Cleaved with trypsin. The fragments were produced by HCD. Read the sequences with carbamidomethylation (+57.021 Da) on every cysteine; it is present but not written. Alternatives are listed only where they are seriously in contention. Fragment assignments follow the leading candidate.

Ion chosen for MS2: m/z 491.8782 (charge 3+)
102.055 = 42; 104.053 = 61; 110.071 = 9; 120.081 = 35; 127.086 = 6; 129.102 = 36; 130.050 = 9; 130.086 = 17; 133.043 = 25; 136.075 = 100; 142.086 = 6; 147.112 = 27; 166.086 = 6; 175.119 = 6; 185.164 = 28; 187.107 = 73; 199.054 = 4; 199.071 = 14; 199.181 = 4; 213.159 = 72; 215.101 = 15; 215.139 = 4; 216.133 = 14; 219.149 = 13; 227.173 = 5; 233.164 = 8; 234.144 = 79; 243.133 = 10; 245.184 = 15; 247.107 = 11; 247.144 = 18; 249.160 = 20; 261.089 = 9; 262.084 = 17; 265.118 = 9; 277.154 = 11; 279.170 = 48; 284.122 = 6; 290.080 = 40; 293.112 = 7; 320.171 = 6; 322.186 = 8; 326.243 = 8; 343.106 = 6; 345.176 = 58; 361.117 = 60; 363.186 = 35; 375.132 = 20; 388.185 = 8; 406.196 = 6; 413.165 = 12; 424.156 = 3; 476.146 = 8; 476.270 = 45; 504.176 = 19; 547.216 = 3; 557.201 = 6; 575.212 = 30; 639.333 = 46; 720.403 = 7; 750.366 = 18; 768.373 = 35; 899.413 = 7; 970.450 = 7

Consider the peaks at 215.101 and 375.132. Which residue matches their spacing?
Between the peaks lies a gap of 160.031, matching cysteine (C) with carbamidomethylation, for which the residue mass is 160.031.

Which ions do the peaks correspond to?
102.055 [Imm-E] | 104.053 [Imm-M] | 129.102 [y1-H2O] | 130.086 [y1-NH3] | 133.043 [Imm-C(cam)] | 136.075 [Imm-Y] | 147.112 [y1] | 187.107 [a2] | 215.101 [b2] | 215.139 [LE-CO internal] | 216.133 [y2-H2O] | 234.144 [y2] | 243.133 [LE internal] | 249.160 [YL-CO internal] | 261.089 [ME internal] | 262.084 [CE-CO internal] | 265.118 [EY-CO internal] | 277.154 [YL internal] | 290.080 [CE internal] | 293.112 [EY internal] | 320.171 [y5^2] | 343.106 [CEA-H2O internal] | 345.176 [y3-H2O] | 361.117 [CEA internal] | 363.186 [y3] | 375.132 [b3] | 388.185 [EYL-H2O internal] | 406.196 [EYL internal] | 476.270 [y4] | 504.176 [b4] | 547.216 [a5] | 557.201 [b5-H2O] | 575.212 [b5] | 639.333 [y5] | 750.366 [y6-H2O] | 768.373 [y6] | 899.413 [y7] | 970.450 [y8]

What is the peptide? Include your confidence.
DVCEAMEYLESK (0.99)

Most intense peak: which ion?
m/z 136.075 is Imm-Y: the immonium ion of tyrosine.